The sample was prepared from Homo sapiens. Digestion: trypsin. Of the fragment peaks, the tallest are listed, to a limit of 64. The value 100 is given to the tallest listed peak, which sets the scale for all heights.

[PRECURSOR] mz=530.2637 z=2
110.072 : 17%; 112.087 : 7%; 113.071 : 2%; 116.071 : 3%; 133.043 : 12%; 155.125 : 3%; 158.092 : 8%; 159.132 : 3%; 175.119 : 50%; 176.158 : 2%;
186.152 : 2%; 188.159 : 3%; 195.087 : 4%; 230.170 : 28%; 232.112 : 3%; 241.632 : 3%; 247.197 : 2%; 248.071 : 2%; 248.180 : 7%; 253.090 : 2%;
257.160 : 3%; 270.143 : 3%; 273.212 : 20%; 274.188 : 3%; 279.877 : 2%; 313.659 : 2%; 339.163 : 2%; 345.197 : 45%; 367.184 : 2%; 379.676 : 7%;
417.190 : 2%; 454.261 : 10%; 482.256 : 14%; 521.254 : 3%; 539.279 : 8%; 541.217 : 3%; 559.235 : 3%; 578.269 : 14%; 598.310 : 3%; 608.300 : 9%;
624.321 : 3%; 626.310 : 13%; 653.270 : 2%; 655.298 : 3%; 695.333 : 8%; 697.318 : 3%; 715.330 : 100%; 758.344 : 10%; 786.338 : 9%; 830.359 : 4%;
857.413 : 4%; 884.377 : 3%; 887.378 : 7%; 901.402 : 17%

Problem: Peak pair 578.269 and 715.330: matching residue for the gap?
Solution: Peak-to-peak difference 137.061; matches histidine (H), residue mass 137.059.

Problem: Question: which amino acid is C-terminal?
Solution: That is arginine (R).

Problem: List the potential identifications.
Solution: [TMT6plex]-DHGSC[Carbamidomethyl]VR
Probability: 0.99
Other candidates: -

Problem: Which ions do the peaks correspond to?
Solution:
110.07 → imm(H)
112.09 → imm(R-NH3)
133.04 → imm(C(cam))
158.09 → y1-NH3
175.12 → y1
195.09 → internal-HG
230.17 → intact tag
248.07 → internal-SC[Carbamidomethyl]
257.16 → y2-NH3
274.19 → y2
313.66 → b4++
345.20 → b1
417.19 → y3-NH3
454.26 → a2
482.26 → b2
521.25 → y4
539.28 → b3
578.27 → y5
598.31 → a4
608.30 → b4-H2O
626.31 → b4
697.32 → y6-H2O
715.33 → y6
758.34 → a5
786.34 → b5

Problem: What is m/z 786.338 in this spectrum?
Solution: Ion b5 is the peak at m/z 786.338: the first 5 residues (DHGSC), charge 1+.

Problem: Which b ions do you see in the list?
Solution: b1, b2, b3, b4 and b5.

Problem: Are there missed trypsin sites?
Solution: No missed sites.

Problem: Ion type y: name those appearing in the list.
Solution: y1, y2, y4, y5 and y6.